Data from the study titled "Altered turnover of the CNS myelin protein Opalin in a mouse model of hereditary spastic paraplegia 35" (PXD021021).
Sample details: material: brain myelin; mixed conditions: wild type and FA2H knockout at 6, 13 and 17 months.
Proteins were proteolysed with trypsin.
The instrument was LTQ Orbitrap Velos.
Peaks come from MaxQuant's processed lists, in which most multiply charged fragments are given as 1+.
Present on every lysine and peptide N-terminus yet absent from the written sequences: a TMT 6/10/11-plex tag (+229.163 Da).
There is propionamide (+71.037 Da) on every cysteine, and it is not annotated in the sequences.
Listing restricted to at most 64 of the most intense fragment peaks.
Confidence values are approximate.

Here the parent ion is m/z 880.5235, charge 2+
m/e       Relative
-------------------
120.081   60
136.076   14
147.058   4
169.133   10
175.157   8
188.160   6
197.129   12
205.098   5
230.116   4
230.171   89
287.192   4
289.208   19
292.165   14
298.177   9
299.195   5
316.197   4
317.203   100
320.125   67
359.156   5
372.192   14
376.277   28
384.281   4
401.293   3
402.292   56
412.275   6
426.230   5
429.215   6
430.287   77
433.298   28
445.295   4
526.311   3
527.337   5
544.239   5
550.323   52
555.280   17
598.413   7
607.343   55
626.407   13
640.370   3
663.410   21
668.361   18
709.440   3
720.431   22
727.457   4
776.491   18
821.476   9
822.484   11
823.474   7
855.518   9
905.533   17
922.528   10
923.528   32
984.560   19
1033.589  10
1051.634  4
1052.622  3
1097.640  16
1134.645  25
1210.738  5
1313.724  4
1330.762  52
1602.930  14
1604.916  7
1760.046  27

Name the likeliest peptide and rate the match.
* SIPVTQELICK | confident

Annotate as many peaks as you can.
376.277,y1
550.323,y2
663.410,y3
776.491,y4
905.533,y5
1033.589,y6
1134.645,y7
1330.762,y9
317.203,b1
430.287,b2
527.337,b3
626.407,b4
727.457,b5
855.518,b6
984.560,b7
1097.640,b8
1210.738,b9
1313.724,y9-NH3
412.275,b2-H2O
709.440,b5-H2O
289.208,a1
402.292,a2
598.413,a4
1760.046,precursor
169.133,int PV-CO
197.129,int PV
230.116,int TQ
298.177,int PVT
359.156,int TQE
555.280,int PVTQE
668.361,int PVTQEL
230.171,cleaved tag

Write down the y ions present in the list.
y1, y2, y3, y4, y5, y6, y7 and y9.

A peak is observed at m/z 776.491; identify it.
The annotation at m/z 776.491 is y4, which stands for the last 4 residues (LICK), charge 1+.

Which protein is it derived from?
Inositol 1,4,5-trisphosphate-gated calcium channel ITPR1 (Itpr1, P11881), residues 644 to 654.